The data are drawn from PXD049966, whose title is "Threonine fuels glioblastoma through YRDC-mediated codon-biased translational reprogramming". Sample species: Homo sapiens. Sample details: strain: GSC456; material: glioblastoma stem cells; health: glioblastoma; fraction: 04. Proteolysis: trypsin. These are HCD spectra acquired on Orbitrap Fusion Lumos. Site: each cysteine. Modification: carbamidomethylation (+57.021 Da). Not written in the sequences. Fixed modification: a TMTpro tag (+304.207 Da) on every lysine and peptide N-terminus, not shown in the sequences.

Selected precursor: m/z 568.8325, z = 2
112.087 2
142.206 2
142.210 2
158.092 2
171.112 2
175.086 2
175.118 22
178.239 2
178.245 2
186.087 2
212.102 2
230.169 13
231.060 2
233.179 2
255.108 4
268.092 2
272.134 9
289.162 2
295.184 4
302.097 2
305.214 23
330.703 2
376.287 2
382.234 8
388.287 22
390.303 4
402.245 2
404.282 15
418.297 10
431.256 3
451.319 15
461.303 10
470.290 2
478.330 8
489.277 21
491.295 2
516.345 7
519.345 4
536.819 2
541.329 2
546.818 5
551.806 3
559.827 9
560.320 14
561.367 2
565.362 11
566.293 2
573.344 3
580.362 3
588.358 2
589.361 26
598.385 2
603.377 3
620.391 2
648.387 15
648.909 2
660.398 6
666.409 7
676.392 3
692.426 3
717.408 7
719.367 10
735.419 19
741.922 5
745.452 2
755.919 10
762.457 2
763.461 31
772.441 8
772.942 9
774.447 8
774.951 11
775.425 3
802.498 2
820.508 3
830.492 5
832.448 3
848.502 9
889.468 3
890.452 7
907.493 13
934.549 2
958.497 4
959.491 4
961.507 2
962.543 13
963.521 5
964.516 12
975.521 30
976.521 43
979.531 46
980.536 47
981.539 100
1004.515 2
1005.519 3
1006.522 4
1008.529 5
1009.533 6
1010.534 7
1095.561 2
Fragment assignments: imm(R-NH3) 112.09; y1-NH3 158.09; y1 175.12; y2-NH3 272.13; y2 289.16; tag ion 305.21; a1 390.30; y3 402.25; b1 418.30; y4 489.28; b2 519.35; prec-H2O++ 559.83; prec-NH3++ 560.32; a3 620.39; b3 648.39; b4-H2O 717.41; y6 719.37; b4 735.42; a5 820.51; b5-H2O 830.49; b5 848.50; a6 934.55; b6 962.54
First choice: LTESINR
Reliability: secure, 99%
Modifications: only the fixed ones
Precursor error: -1.5 ppm
Bonds covered: 6 of 6